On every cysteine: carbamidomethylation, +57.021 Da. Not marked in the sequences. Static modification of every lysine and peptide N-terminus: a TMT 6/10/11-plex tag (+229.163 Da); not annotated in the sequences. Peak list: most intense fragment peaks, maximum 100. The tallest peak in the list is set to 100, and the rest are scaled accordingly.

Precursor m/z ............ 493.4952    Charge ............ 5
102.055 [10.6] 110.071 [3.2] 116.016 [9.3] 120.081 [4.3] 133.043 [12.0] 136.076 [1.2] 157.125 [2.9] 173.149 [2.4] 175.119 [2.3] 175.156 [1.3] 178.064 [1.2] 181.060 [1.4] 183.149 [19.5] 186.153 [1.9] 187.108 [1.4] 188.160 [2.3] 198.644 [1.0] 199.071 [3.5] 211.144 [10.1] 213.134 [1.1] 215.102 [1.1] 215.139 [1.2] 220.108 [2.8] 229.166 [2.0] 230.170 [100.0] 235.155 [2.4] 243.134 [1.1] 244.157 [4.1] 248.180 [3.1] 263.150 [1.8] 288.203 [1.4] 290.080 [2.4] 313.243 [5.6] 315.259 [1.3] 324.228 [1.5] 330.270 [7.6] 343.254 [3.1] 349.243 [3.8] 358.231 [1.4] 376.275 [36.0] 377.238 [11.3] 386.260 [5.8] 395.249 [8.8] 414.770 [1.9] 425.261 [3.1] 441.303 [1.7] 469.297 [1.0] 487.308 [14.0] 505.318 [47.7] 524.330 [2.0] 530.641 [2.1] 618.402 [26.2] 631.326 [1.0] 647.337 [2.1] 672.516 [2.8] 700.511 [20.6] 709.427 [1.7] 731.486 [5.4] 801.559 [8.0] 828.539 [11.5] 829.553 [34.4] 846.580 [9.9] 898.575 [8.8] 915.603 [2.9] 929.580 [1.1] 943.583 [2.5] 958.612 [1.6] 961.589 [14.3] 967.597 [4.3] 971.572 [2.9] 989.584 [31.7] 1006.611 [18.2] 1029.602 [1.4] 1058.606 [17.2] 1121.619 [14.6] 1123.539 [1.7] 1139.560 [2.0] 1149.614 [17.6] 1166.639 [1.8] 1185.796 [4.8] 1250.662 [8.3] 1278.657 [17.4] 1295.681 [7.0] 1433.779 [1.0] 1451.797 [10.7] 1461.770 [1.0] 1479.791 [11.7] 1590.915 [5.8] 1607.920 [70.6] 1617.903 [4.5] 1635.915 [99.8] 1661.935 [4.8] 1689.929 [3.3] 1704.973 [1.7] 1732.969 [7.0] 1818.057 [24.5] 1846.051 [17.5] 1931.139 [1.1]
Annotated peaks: y1 +K at 376.275; y2 +E at 505.318; y3 +L at 618.402; y4 +L at 731.486; y5 +P at 828.539; y5(2+) at 414.770; y6 +K at 1185.796; b1 +L at 343.254; b2 +K at 700.511; b3 +E at 829.553; b4 +C at 989.584; b5 +C at 1149.614; b6 +E at 1278.657; b7 +K at 1635.915; b8 +P at 1732.969; b9 +L at 1846.051; y2-H2O at 487.308; y2-H2O(2+) at 244.157; b4-H2O at 971.572; b7-H2O at 1617.903; a1 at 315.259; a2 at 672.516; a3 at 801.559; a4 at 961.589; a5 at 1121.619; a6 at 1250.662; a7 at 1607.920; a8 at 1704.973; a9 at 1818.057; int(PL-CO) at 183.149; int(PL) at 211.144; int(LE-CO) at 215.139; int(LE) at 243.134; int(EC) at 290.080; int(PLL) at 324.228; int(KEC) at 647.337; E immonium at 102.055; C(cam) immonium at 133.043; tag ion at 230.170
Call: LKECCEKPLLEK
How sure: secure, 99%
Other candidates: none
Mods: only the fixed ones | Elemental formula: C98[13C]16H195N21[15N]4O29S2 | Mass error: -0.6 ppm | Intensity explained: 75% | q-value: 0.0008 | Observed mass: 2462.440 Da

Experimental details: The biological material was derived from Homo sapiens. The sample: material: esophageal biopsy; multiplexed: Barrett's esophagus, paired adjacent normal and non-Barrett's control biopsies. The protease here was trypsin. Instrument for these spectra: Q Exactive HF-X. Fragment peaks have been charge-reduced to 1+ wherever their charge could be determined.